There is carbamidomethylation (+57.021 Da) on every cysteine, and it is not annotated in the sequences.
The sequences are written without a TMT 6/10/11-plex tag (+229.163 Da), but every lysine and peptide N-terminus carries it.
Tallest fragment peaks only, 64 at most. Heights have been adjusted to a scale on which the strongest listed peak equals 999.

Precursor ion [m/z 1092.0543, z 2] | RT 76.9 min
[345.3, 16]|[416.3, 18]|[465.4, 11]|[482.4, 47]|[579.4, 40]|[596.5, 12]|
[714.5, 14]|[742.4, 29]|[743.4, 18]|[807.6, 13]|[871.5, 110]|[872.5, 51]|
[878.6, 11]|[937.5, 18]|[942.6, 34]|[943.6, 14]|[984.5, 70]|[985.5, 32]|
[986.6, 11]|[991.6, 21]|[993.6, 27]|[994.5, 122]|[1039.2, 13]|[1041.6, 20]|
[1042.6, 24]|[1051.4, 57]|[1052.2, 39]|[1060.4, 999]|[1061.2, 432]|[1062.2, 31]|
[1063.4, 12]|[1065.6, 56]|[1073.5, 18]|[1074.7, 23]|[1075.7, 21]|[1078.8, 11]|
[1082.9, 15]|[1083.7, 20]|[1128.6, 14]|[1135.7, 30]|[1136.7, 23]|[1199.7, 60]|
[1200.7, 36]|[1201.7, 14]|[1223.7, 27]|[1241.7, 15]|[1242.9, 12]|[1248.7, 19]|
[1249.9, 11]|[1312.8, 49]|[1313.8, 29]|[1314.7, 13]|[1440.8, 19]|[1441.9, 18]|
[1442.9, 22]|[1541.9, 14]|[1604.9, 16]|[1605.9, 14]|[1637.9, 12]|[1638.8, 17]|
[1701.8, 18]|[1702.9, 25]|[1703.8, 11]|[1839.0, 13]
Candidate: DAYYEIGSLAQM(ox)NPPLR
How sure: high, 99%
Competing matches: none
Intensity explained: 17%
Bonds covered: 6 of 16
Taxon: Synechococcus elongatus
Neutral mass: 2182.094 Da
Order taken from the database: D1-Y4, E5-I6, A10-N13, P14-R17
Annotation: y4 = 482.4 | y8 = 942.6 | y11 = 1199.7 | b4 = 742.4 | b6 = 984.5 | b7 = 1041.6 | b8 = 1128.6 | b9 = 1241.7 | b9-H2O = 1223.7 | y7 or b5 = 871.5 | y8 M+1 = 943.6 | b6 M+1 = 985.5 | y11 M+1 = 1200.7 | b9 M+1 = 1242.9

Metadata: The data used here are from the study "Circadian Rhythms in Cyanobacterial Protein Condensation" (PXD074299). The biological source of the sample is Synechococcus elongatus PCC 7942 = FACHB-805. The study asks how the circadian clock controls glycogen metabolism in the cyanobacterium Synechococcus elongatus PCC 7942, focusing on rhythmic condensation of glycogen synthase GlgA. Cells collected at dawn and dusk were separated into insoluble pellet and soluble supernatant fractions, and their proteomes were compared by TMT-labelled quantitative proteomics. Sample details: strain: PCC 7942; time: dawn; extract: soluble supernatant fraction. Cleavage enzyme: trypsin. Setup: Orbitrap Fusion Lumos, CID. Fragment masses are of low resolution, good to about 0.5 m/z.